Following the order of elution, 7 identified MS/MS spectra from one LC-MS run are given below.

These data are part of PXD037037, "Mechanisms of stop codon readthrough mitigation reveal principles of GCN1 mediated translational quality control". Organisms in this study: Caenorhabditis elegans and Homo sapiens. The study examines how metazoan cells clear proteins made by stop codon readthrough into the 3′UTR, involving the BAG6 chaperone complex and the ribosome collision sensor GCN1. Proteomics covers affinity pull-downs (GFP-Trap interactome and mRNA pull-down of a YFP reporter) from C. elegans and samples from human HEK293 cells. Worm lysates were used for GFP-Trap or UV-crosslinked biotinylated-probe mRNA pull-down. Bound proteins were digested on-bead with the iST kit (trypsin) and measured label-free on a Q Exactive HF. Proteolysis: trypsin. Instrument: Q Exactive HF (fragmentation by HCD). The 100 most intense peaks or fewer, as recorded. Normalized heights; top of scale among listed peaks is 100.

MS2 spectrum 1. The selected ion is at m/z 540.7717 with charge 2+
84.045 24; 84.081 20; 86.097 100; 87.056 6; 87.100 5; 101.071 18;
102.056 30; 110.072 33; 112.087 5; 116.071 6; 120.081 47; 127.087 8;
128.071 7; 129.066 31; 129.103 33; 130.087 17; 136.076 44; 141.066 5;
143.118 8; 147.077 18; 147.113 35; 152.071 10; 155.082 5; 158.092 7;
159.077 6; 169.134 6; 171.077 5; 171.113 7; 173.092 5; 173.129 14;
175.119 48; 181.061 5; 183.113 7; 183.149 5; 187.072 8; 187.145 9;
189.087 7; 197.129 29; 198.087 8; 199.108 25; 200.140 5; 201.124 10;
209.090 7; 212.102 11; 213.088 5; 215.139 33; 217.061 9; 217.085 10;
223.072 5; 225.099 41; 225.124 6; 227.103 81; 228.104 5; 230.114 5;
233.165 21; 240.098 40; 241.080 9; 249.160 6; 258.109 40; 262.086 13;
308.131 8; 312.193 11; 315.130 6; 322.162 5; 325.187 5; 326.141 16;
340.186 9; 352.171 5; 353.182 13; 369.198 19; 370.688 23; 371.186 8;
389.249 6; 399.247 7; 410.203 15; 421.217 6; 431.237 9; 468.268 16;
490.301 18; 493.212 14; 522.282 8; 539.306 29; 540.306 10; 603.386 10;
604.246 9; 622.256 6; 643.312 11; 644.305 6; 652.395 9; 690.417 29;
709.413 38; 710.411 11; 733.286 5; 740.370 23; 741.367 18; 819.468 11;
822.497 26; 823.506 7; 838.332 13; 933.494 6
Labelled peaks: imm(E-H2O) at 84.045, imm(L/I) at 86.097, imm(N) at 87.056, imm(L/I) iso1 at 87.100, imm(E) at 102.056, imm(R-NH3) at 112.087, y1-NH3 at 158.092, y1 at 175.119, b2-CH4SO at 198.087, b2 at 262.086, y3 at 389.249, y4 at 490.301, y5 at 603.386, y6 at 690.417, y7 at 819.468, y8 at 933.494
Matches:
1) M[Oxidation]NESITTLR [99%]
Theoretical neutral mass: 1079.5281 Da

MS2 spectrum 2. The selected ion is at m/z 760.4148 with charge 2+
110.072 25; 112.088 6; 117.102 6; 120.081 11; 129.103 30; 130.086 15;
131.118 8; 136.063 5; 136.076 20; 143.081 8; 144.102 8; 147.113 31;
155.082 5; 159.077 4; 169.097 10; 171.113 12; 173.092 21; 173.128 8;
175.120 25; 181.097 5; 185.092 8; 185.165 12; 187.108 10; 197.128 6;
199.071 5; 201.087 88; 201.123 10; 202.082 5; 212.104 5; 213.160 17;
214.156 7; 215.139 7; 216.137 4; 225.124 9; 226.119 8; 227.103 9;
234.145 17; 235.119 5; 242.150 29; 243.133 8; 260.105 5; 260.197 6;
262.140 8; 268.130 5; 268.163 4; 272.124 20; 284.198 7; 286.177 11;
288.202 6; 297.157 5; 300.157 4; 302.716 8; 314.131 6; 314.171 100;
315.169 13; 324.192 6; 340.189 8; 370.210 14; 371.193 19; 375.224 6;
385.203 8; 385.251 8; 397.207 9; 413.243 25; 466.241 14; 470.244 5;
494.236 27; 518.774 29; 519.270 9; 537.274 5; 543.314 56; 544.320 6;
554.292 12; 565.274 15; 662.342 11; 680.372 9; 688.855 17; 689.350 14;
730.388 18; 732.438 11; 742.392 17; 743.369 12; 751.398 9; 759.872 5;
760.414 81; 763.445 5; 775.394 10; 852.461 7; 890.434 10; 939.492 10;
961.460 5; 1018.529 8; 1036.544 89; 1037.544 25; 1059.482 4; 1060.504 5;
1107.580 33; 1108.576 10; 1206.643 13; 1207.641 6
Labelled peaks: imm(H) at 110.072, y1-H2O at 129.103, y1-NH3 at 130.086, y1 at 147.113, internal AP at 169.097, internal VA at 171.113, a2 at 173.092, internal PS at 185.092, internal IV-CO at 185.165, b2 at 201.087, internal IV at 213.160, internal EI-CO at 215.139, internal EI-H2O at 225.124, internal HP at 235.119, internal EI at 243.133, y2 at 262.140, internal IVA at 284.198, a3 at 286.177, internal ALD at 300.157, b3 at 314.171, y3 at 375.224, internal PALD at 397.207, b4 at 413.243, y9^2 at 470.244, internal PSTAH at 494.236, y10^2 at 518.774, y5 at 543.314, y5 iso1 at 544.320, y11^2 at 554.292, y6 at 680.372, precursor^2 at 760.414, y8 at 852.461, y9 at 939.492, y10-H2O at 1018.529, y10 at 1036.544, y10 iso1 at 1037.544, y11 at 1107.580, y11 iso1 at 1108.576, y12 at 1206.643, y12 iso1 at 1207.641
Matches:
1) AEIVAPSTAHPALDK [99%]
Theoretical neutral mass: 1518.8042 Da

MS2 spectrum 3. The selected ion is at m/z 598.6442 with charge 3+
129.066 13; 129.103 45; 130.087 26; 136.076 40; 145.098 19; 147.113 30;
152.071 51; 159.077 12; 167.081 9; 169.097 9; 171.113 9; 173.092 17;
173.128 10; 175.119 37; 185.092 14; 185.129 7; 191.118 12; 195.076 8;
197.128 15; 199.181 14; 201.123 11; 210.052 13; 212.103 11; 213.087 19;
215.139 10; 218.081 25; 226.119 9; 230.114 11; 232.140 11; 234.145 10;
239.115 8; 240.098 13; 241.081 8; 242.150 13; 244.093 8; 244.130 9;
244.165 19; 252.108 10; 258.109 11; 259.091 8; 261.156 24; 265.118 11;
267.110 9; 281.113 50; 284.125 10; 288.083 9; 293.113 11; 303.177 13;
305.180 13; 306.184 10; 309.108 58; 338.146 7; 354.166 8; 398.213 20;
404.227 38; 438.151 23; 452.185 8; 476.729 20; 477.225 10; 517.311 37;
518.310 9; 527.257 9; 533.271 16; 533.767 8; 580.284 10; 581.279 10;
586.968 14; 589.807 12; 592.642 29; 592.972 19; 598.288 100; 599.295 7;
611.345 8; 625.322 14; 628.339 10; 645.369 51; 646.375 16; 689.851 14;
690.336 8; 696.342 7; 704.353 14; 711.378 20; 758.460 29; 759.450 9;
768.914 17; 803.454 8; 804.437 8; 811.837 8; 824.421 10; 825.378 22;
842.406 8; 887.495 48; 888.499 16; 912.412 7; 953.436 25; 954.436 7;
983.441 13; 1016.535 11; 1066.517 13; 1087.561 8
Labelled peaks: y1-H2O at 129.103, y1-NH3 at 130.087, y1 at 147.113, a2 at 230.114, b2-H2O at 240.098, b2-NH3 at 241.081, y2-NH3 at 244.130, b2 at 258.109, y2 at 261.156, internal AEH at 338.146, b3-NH3 at 354.166, y3 at 398.213, y7-NH3^2 at 404.227, b8-H2O^2 at 476.729, y4 at 527.257, b9-H2O^2 at 533.271, y5-H2O at 580.284, b10-H2O^2 at 589.807, precursor-H2O^3 at 592.642, precursor-H2O^3 iso1 at 592.972, b12-H2O^2 at 689.851, y6 at 711.378, y13^2 at 768.914, b7-NH3 at 825.378, b7 at 842.406, b8-NH3 at 953.436, b8-NH3 iso1 at 954.436, b9-NH3 at 1066.517
Matches:
1) QEIDRAEQLLAEHNK [99%]
Theoretical neutral mass: 1792.9068 Da

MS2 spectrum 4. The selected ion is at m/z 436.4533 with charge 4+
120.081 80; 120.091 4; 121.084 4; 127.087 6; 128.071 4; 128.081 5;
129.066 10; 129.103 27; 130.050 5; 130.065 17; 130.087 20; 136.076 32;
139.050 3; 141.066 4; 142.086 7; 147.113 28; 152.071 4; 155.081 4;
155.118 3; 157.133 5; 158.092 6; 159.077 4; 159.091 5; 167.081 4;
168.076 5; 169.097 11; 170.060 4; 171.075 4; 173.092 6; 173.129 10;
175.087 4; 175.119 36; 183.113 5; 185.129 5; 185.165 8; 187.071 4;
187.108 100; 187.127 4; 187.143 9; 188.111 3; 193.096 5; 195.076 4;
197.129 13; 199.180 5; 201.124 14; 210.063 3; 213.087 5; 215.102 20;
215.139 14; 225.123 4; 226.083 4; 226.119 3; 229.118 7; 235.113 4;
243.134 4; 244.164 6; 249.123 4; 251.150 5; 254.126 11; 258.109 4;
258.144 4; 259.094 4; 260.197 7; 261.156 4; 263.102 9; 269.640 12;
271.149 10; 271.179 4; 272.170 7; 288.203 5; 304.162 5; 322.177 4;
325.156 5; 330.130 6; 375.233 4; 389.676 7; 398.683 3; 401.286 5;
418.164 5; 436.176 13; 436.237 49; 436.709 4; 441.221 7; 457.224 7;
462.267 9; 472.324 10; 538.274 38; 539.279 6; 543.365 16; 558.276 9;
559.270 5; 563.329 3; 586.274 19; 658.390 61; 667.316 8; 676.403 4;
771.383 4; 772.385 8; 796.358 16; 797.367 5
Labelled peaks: imm(F) at 120.081, imm(F) iso1 at 121.084, y1-NH3 at 158.092, imm(W) at 159.091, y1 at 175.119, b3^2 at 229.118, b2-NH3 at 254.126, y4^2 at 269.640, b2 at 271.149, y2 at 304.162, y5-H2O^2 at 325.156, y6-H2O^2 at 389.676, y6^2 at 398.683, y3 at 441.221, y4 at 538.274, y4 iso1 at 539.279, a4 at 558.276, b4 at 586.274, y5 at 667.316, y6 at 796.358, y6 iso1 at 797.367
Matches:
1) NRWEFDVEEPHER [99%]
Theoretical neutral mass: 1741.7808 Da

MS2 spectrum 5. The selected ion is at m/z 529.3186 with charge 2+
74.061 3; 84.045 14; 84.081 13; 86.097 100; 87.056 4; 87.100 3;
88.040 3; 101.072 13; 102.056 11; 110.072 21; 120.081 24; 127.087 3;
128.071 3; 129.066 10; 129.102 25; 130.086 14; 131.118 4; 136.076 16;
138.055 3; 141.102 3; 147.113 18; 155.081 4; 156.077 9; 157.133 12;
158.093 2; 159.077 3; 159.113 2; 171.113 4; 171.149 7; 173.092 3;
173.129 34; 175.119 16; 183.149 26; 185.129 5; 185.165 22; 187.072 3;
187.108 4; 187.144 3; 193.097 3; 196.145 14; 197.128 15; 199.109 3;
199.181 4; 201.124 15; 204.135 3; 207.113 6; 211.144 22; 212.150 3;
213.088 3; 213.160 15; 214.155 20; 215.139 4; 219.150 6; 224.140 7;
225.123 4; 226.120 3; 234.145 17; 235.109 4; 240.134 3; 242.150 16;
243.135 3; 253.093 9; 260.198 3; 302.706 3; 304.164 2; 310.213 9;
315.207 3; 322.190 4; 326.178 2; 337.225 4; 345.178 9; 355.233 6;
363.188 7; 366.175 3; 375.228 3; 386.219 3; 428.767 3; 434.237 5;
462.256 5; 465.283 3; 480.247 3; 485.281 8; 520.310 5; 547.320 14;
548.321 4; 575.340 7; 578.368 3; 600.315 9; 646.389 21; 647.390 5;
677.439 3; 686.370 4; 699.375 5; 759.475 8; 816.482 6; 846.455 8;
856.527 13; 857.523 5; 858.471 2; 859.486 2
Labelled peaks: imm(E-H2O) at 84.045, imm(K-NH3) at 84.081, imm(L/I) at 86.097, imm(L/I) iso1 at 87.100, a1 at 101.072, imm(E) at 102.056, y1-H2O at 129.102, y1-NH3 at 130.086, y1 at 147.113, a2 at 214.155, b2-H2O at 224.140, b2-NH3 at 225.123, y2 at 234.145, b2 at 242.150, b3-H2O at 337.225, y3-H2O at 345.178, b3 at 355.233, y3 at 363.188, y4 at 462.256, y8^2 at 465.283, precursor-H2O^2 at 520.310, y5 at 575.340, b5-H2O at 578.368, b6-H2O at 677.439, y6-NH3 at 686.370, y7 at 816.482
Matches:
1) QILQLVESK [99%]
Theoretical neutral mass: 1056.6179 Da

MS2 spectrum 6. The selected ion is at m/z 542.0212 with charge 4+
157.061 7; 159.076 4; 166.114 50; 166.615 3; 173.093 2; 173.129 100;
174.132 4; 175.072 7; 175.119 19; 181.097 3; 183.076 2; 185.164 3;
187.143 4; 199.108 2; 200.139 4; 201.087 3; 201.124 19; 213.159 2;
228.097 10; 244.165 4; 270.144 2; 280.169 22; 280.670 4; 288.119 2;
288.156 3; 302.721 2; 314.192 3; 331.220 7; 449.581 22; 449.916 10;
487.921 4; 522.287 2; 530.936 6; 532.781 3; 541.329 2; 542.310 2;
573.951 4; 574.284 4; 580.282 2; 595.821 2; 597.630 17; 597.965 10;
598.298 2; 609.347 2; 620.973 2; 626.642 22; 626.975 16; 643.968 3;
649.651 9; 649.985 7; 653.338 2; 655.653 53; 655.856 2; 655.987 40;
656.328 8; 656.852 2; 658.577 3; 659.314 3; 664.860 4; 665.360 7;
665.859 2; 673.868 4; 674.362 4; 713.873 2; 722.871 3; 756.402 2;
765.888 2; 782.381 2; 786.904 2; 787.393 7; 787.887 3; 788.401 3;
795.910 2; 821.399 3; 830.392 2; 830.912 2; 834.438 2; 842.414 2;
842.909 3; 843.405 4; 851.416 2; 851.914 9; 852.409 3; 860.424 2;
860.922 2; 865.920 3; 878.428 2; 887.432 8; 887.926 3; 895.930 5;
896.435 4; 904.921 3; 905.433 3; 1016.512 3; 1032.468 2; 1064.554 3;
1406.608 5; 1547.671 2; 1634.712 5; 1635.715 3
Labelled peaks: internal SS-H2O at 157.061, internal SA at 159.076, y2^2 at 166.114, y2^2 iso1 at 166.615, internal AE-CO at 173.093, a2 at 173.129, a2 iso1 at 174.132, internal SS at 175.072, y1 at 175.119, internal AE-H2O at 183.076, internal AE at 201.087, b2 at 201.124, b3-H2O at 270.144, y4^2 at 280.169, y4^2 iso1 at 280.670, internal SAE at 288.119, b3 at 288.156, y2-NH3 at 314.192, y2 at 331.220, y10^3 at 449.581, y10^3 iso1 at 449.916, y11^3 at 487.921, y8^2 at 522.287, y12^3 at 530.936, y13^3 at 573.951, y13^3 iso1 at 574.284, y14^3 at 597.630, y14^3 iso1 at 597.965, y14^3 iso2 at 598.298, y15^3 at 626.642, y15^3 iso1 at 626.975, y16^3 at 655.653, y16^3 iso1 at 655.987, y10-H2O^2 at 664.860, y10-NH3^2 at 665.360, y10-NH3^2 iso1 at 665.859, y10^2 at 673.868, y5 at 674.362, y11-NH3^2 at 722.871, y12-H2O^2 at 786.904, y12-NH3^2 at 787.393, y12^2 at 795.910, b15-H2O^2 at 851.416, b15^2 at 860.424, b15^2 iso1 at 860.922, y14-NH3^2 at 887.432, y14-NH3^2 iso1 at 887.926
Matches:
1) SLSSAEEDFRQLQDLDRR [99%]
Theoretical neutral mass: 2164.0509 Da

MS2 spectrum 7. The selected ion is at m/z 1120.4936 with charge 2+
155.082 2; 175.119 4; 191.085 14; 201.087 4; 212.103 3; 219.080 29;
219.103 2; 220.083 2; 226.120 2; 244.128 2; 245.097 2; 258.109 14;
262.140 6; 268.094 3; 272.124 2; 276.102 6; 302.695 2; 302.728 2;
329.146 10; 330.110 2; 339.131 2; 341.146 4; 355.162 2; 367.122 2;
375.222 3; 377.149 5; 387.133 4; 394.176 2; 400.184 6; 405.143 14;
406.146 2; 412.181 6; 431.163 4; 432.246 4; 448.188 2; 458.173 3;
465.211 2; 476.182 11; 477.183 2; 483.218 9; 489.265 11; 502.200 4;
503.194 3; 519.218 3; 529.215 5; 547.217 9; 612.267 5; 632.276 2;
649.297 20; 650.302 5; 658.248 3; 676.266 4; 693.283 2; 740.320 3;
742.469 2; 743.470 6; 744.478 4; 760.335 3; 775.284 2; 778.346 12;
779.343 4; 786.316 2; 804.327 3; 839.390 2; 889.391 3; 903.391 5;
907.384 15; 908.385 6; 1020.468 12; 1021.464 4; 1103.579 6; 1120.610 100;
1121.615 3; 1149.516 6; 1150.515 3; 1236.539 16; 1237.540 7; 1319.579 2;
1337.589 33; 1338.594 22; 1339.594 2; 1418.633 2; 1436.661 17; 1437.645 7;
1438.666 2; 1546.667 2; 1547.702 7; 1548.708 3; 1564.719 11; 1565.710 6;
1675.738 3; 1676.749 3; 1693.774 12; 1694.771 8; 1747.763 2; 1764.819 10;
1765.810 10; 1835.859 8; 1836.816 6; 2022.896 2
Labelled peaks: b2-CH4SO at 155.082, a2 at 191.085, internal EA at 201.087, b3-CH4SO at 212.103, b2 at 219.080, b2 iso1 at 220.083, y2-H2O at 244.128, internal EQ at 258.109, y2 at 262.140, internal EAA at 272.124, b3 at 276.102, internal AEQ at 329.146, b4-CH4SO at 341.146, y3 at 375.222, a4 at 377.149, b4-H2O at 387.133, internal AAEQ at 400.184, b4 at 405.143, b4 iso1 at 406.146, b5-CH4SO at 412.181, y4 at 432.246, a5 at 448.188, b5-H2O at 458.173, b5 at 476.182, b5 iso1 at 477.183, b6-CH4SO at 483.218, y5 at 489.265, b6-H2O at 529.215, b6 at 547.217, b7-CH4SO at 612.267, y6-NH3 at 632.276, y6 at 649.297, y6 iso1 at 650.302, b7-H2O at 658.248, b7 at 676.266, b8-CH4SO at 740.320, y7-H2O at 760.335, y7 at 778.346, y7 iso1 at 779.343, b8-H2O at 786.316, b8 at 804.327, b9-CH4SO at 839.390, y8-H2O at 889.391, b9 at 903.391, y8 at 907.384, y8 iso1 at 908.385, y9 at 1020.468, y9 iso1 at 1021.464, y10 at 1149.516, y10 iso1 at 1150.515, y11 at 1236.539, y11 iso1 at 1237.540, y12-H2O at 1319.579, y12 at 1337.589, y12 iso1 at 1338.594, y12 iso2 at 1339.594, y13-H2O at 1418.633, y13 at 1436.661, y14-NH3 at 1547.702, y14-NH3 iso1 at 1548.708, y14 at 1564.719, y14 iso1 at 1565.710, y15-H2O at 1675.738, y15-NH3 at 1676.749, y15 at 1693.774, y15 iso1 at 1694.771, y16-NH3 at 1747.763, y16 at 1764.819, y16 iso1 at 1765.810, y17 at 1835.859
Matches:
1) M[Oxidation]AGEAAEQVTSEIEEC[Carbamidomethyl]GGLDK [99%]
Theoretical neutral mass: 2238.9620 Da